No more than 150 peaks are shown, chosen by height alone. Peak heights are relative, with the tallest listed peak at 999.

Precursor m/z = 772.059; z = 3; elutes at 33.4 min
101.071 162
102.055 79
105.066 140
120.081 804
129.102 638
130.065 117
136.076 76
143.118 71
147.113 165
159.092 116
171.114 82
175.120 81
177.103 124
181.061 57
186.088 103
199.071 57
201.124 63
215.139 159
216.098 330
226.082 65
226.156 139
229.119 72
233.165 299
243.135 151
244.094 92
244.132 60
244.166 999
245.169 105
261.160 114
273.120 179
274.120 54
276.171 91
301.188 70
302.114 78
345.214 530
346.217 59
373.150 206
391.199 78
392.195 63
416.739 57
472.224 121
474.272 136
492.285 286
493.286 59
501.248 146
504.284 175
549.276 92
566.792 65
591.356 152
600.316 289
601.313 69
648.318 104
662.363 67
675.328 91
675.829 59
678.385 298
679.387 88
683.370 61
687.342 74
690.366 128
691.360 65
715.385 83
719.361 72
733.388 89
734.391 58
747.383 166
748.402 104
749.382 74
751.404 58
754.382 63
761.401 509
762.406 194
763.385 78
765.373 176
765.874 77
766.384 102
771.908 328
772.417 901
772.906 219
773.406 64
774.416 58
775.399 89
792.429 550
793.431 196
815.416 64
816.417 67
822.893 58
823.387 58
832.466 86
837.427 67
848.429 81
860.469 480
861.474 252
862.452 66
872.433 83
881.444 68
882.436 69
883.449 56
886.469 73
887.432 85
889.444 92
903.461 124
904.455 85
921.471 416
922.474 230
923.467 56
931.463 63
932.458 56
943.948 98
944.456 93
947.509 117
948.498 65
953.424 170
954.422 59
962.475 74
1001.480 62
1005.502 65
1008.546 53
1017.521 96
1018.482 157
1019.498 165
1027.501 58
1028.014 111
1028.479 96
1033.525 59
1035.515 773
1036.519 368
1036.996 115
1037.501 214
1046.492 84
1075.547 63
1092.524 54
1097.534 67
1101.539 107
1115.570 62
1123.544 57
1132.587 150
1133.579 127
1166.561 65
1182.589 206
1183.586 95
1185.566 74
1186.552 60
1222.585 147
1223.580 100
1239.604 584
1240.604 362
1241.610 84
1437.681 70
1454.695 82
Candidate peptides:
1. IFKDWAVSQGFNENSVFTPK (almost certain, 99%)
Theoretical neutral mass: 2313.1430 Da
Bonds covered: 17 of 19
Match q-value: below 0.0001
From protein: Rhodopsin-like GPCR superfamily:Beta-lactamase-like (MMP0431, Q6M041)
Organism: Methanococcus maripaludis
Peak assignments:
- y1, 147.113
- y2, 244.166
- y3, 345.214
- y4, 492.285
- y5, 591.356
- y6, 678.385
- y7, 792.429
- y8, 921.471
- y9, 1035.515
- y10, 1182.589
- y11, 1239.604
- y13, 1454.695
- y18^2+, 1027.501
- b2, 261.160
- b4, 504.284
- b5, 690.366
- b6, 761.401
- b7, 860.469
- b8, 947.509
- b10, 1132.587
- b10^2+, 566.792
- y1-H2O, 129.102
- y2-H2O, 226.156
- y4-H2O, 474.272
- y7-NH3, 775.399
- y8-H2O, 903.461
- y9-NH3, 1018.482
- y11-NH3, 1222.585
- y12-H2O^2+, 675.328
- y13-NH3, 1437.681
- y19-NH3^2+, 1092.524
- b4-NH3^2+, 244.132
- a2, 233.165
- internal-AV-CO, 143.118
- internal-AV, 171.114
- internal-QG, 186.088
- internal-SQ, 216.098
- internal-NE-H2O, 226.082
- internal-NE, 244.094
- internal-SQG, 273.120
- internal-DW-CO, 274.120
- internal-FK, 276.171
- internal-DW, 302.114
- internal-DWA, 373.150
- internal-FKD, 391.199
- internal-DWAV, 472.224
- internal-KDWA, 501.248
- Imm-Q, 101.071
- Imm-E, 102.055
- Imm-F, 120.081
- Imm-W, 159.092
- y2 isotope, 245.169
- y3 isotope, 346.217
- y4 isotope, 493.286
- y12-H2O^2+ isotope, 675.829
- y6 isotope, 679.387
- b6 isotope, 762.406
- y7 isotope, 793.431
- b7 isotope, 861.474
- y8 isotope, 922.474
- y9 isotope, 1036.519
- y10 isotope, 1183.586
- y11-NH3 isotope, 1223.580
- y11 isotope, 1240.604
- y11 2nd isotope, 1241.610

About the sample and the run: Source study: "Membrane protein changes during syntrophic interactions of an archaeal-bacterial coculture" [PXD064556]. The study's record names Nitratidesulfovibrio vulgaris str. Hildenborough and Methanococcus maripaludis S2. The sample: treatment: monoculture; material: whole cells; medium: CCMA medium, anaerobic, 37 °C; time: stationary phase. Digestion: trypsin. Which instrument and fragmentation? Orbitrap Exploris 480 and HCD.